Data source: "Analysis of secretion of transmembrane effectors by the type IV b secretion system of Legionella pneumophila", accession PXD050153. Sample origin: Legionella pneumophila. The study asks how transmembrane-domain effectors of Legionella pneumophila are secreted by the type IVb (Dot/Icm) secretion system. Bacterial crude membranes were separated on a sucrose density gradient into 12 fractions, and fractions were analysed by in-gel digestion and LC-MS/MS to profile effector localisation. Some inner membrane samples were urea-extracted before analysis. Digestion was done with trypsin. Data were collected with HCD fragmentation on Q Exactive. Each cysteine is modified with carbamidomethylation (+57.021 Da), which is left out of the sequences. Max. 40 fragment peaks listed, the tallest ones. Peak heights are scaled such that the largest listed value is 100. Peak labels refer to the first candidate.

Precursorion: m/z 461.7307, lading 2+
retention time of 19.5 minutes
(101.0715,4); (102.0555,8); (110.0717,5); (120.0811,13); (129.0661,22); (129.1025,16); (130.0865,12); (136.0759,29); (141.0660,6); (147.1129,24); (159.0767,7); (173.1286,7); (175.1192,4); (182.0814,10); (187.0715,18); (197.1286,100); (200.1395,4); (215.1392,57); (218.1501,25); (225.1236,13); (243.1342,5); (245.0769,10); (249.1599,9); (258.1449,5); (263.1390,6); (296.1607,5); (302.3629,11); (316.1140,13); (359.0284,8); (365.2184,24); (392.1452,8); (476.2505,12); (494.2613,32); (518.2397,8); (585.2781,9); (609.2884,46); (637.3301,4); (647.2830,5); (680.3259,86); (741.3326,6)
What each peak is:
mz,ion
147.1129,y1 +K
218.1501,y2 +A
365.2184,y3 +F
494.2613,y4 +E
609.2884,y5 +D
680.3259,y6 +A
243.1342,b2 +EI
129.1025,y1-H2O
130.0865,y1-NH3
200.1395,y2-H2O
476.2505,y4-H2O
225.1236,b2-H2O
296.1607,b3-H2O
102.0555,a1
215.1392,a2
159.0767,int. AD-CO
187.0715,int. AD
245.0769,int. DE
316.1140,int. ADE
392.1452,int. DEF
120.0811,imm(F)
Match: EIADEFAK
Match probability: 99%
Elemental formula: C41H63N9O15
Error: +2.7 ppm
Matched intensity: 63%
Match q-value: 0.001
Protein: Pantothenate synthetase (panC, Q5ZS57)